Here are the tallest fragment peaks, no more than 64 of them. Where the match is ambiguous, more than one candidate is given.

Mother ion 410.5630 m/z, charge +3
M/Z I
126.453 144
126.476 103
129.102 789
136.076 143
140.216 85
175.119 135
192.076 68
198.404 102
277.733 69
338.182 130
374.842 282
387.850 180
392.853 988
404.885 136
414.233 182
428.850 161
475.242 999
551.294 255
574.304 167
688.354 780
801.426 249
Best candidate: KGDKINVHYR
Estimated confidence: confident
Mods: none
Molecular formula: C54H88N18O15
Calculated mass: 1228.6677 Da
Precursor error: -0.4 ppm
Explained intensity: 52%
Bond coverage: 7 of 9
Protein: peptidylprolyl isomerase (SMACR_07387, A0A8S8ZNB5)
Taxon: Sordaria macrospora
Measured neutral mass: 1228.667 Da
Stretches of unproven order: G2-K4
Peak labels: Y immonium 136.076, y1 175.119, y2 338.182, p-NH3^3 404.885, GDKI internal 414.233, y3 475.242, y9^2 551.294, y4 574.304, y5 688.354, y6 801.426

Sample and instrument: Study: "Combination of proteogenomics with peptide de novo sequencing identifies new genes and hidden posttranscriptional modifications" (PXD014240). Origin (species): Sordaria macrospora. The sample was digested using trypsin.